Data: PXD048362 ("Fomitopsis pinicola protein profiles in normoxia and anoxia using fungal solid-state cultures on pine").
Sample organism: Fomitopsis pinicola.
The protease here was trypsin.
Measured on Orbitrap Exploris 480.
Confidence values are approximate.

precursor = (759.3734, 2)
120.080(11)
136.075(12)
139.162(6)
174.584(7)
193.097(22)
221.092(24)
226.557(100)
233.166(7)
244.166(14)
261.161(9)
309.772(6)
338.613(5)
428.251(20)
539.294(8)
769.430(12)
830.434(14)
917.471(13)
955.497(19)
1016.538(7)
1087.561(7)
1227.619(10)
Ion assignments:
244.166	y2 +PK
428.251	y4 +PS
769.430	y7 +NVQ
955.497	y8 +W
221.092	b2 +GY
193.097	a2
136.075	Imm-Y
Shortlist:
* GYAGDVWNVQPSPK [fairly confident]
Theoretical neutral mass: 1516.7310 Da; Mass error: +0.8 ppm; Share of listed intensity explained: 37%; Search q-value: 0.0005; Specificity: one end was not made by the enzyme